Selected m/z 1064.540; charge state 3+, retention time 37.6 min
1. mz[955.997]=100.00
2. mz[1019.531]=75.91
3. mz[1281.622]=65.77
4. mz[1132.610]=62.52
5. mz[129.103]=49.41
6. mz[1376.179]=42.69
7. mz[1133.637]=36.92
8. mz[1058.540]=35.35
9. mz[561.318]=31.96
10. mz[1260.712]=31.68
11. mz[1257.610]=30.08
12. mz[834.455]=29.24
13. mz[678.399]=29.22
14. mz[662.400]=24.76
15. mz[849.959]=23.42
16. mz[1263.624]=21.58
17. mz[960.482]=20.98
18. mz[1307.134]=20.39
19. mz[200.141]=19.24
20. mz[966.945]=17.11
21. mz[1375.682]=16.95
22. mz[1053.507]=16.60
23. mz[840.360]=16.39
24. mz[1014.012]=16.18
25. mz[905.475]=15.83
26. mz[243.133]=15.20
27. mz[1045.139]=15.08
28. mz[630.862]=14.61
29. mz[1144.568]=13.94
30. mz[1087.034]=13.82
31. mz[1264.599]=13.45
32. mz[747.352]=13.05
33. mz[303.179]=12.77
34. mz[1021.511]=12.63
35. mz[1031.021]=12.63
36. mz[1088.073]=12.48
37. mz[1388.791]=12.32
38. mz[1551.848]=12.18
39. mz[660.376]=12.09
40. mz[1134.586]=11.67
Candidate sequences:
* ELAKHVMEDLDPDFYQKINAGDFIVAGR [secure]
Calculated monoisotopic mass: 3190.5757 Da; Cleavages seen: 16 of 27; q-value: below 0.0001; Order taken from the database: E1-L2, A3-K4, M7-D9, L10-D11, P12-D13, G21-D22, F23-V25, A26-R28
Annotation: 303.179 [y3]; 662.400 [y6]; 834.455 [y8]; 905.475 [y9]; 1019.531 [y10]; 1132.610 [y11]; 1260.712 [y12]; 630.862 [y12 2+]; 1388.791 [y13]; 1551.848 [y14]; 849.959 [y15 2+]; 955.997 [y17 2+]; 1257.610 [y22 2+]; 1307.134 [y23 2+]; 1375.682 [y24 2+]; 243.133 [b2]; 678.399 [b6]; 1053.507 [b9]; 1281.622 [b11]; 747.352 [b13 2+]; 1087.034 [b18 2+]; 561.318 [b5-H2O]; 660.376 [b6-H2O]; 1263.624 [b11-H2O]; 1264.599 [b11-NH3]; 1021.511 [b17-H2O 2+]; 1058.540 [p-H2O 3+]; 200.141 [int. AK]; 1376.179 [y24 2+ iso1]

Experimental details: In terms of species, the sample is from Desulfofundulus sp. TPOSR. Sample conditions: strain: TPOSR (DSM 110707); genome: GCF_011393055.1; material: cells; treatment: lactate (20 mM) as electron donor; time: mid-exponential phase. Peptides were generated by digestion with trypsin. Precursors were fragmented using HCD; instrument: Orbitrap Exploris 480.